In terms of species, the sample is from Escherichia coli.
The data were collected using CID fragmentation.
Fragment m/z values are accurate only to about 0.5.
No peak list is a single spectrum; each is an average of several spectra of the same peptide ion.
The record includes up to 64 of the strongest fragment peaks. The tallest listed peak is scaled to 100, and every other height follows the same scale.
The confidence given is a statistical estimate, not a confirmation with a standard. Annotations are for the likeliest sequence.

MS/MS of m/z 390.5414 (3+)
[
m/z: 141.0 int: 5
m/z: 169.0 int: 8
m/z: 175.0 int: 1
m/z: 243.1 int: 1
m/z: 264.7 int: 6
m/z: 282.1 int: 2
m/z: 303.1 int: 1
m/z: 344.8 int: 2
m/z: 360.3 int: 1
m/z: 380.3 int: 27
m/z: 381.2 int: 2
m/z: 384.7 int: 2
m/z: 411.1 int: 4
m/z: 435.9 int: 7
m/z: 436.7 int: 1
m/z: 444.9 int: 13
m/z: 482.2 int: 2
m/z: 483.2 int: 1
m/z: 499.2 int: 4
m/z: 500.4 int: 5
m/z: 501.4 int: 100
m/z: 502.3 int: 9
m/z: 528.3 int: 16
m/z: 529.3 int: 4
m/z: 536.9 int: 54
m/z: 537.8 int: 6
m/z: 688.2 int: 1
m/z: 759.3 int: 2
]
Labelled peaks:
- 175.0: y1 +R
- 303.1: y2 +K
- 528.3: y4 +PQ
- 264.7: y4++
- 344.8: y5++ +C(+57.02)
- 759.3: y6 +A
- 380.3: y6++
- 444.9: y7++ +E
- 501.4: y8++ +L
- 536.9: y9++ +A
- 169.0: b2 +PA
- 282.1: b3 +L
- 411.1: b4 +E
- 482.2: b5 +A
- 141.0: a2
- 529.3: y4 13C
Match: PALEAC(+57.02)PQKR [confident]
Modified residues: carbamidomethylation on C6 | Monoisotopic mass: 1168.6023 Da | Matched intensity: 86% | Protein match: Small ribosomal subunit protein uS12 (rpsL, P0A7S3) | Residues: 22-31 | Organism: Escherichia coli | Residues the ladder does not order: P7-Q8